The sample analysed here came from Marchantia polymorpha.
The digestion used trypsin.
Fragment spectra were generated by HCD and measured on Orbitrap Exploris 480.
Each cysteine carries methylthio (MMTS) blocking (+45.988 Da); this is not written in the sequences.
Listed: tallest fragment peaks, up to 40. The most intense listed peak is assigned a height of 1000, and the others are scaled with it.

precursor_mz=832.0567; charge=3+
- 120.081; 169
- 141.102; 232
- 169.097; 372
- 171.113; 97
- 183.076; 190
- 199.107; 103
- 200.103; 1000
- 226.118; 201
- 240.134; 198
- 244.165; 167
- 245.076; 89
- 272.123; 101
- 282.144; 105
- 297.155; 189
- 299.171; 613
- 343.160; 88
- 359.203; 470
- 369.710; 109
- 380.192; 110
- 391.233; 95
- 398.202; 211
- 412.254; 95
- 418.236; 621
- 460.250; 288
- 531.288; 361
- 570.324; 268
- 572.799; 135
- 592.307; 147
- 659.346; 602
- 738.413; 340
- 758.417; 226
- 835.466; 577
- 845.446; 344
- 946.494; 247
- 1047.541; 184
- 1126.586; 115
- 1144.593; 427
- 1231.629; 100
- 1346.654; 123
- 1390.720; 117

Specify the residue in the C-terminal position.
Arginine [R].

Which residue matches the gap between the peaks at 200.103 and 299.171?
The step is 99.068; valine (V) has residue mass 99.068 and matches it.

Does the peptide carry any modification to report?
No reportable modification.

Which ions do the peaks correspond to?
immonium F = 120.081, internal PT-CO = 171.113, b2-NH3 = 183.076, internal PT = 199.107, b2 = 200.103, internal ED = 245.076, b3-NH3 = 282.144, b3 = 299.171, y3 = 359.203, internal QATP = 398.202, b4 = 412.254, y4 = 460.250, y5 = 531.288, y11++ = 572.799, y6 = 659.346, y7 = 758.417, y8 = 845.446, y9 = 946.494, y10 = 1047.541, y11-H2O = 1126.586, y11 = 1144.593, y12 = 1231.629, y13 = 1346.654

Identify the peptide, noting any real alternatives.
1. AQVISEDEFEDSPTTSVQATPSR (99%)

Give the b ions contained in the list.
b2, b3 and b4.

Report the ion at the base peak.
At m/z 200.103: b2, corresponding to the first 2 residues (AQ), charge 1+.